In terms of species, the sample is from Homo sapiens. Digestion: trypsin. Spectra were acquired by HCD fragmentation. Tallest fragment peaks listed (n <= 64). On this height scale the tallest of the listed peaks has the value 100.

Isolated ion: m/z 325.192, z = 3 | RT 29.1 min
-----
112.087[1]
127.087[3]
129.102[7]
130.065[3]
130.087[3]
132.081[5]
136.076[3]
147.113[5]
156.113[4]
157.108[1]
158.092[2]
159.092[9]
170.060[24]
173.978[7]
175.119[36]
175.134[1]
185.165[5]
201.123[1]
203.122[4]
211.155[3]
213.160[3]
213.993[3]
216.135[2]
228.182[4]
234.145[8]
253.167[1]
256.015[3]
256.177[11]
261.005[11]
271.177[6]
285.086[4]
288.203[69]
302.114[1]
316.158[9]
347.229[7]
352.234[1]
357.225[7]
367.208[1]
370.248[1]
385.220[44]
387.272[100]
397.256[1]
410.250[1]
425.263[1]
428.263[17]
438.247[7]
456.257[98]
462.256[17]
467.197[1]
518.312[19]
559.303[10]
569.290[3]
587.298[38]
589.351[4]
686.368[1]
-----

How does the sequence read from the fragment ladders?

Neutral mass 972.554 Da (precursor m/z 325.192, 3+).

y series, read from the C-terminus, beginning at water plus a proton (19.018):
y1 175.119: +156.101 = R
y2 288.203: +113.084 = L/I
y3 387.272: +99.069 = V
y4 518.312: +131.040 = M
y5 589.351: +71.039 = A
From the end of the y ladder to the whole peptide (MH+): 384.21 = residues left unassigned

The b ladder begins at 1.007 (a proton) and is read from the N-terminus:
b2 256.177: +255.170 = maybe R + V; order not shown
b3 385.220: +129.043 = E
b4 456.257: +71.037 = A
b5 587.298: +131.041 = M
b6 686.368: +99.070 = V
From the last b ion to the whole peptide (MH+, less water): 269.18 = maybe L/I + R; order not shown

So far the sequence reads [255.170 Da]EAMVLR, with masses in place of the unread parts. L is written for L/I.

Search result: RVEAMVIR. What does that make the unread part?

- RV: calculated 255.170, observed 255.170
Its calculated mass is 972.554 Da, and the precursor gives 972.554.

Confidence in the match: confident
Assigned peaks:
175.119 → y1
288.203 → y2
387.272 → y3
518.312 → y4
589.351 → y5
256.177 → b2
385.220 → b3
456.257 → b4
587.298 → b5
686.368 → b6
157.108 → y1-H2O
158.092 → y1-NH3
271.177 → y2-NH3
370.248 → y3-NH3
367.208 → b3-H2O
438.247 → b4-H2O
569.290 → b5-H2O
228.182 → a2
357.225 → a3
428.263 → a4
559.303 → a5
185.165 → internal-VI-CO
213.160 → internal-VI
112.087 → imm. R-NH3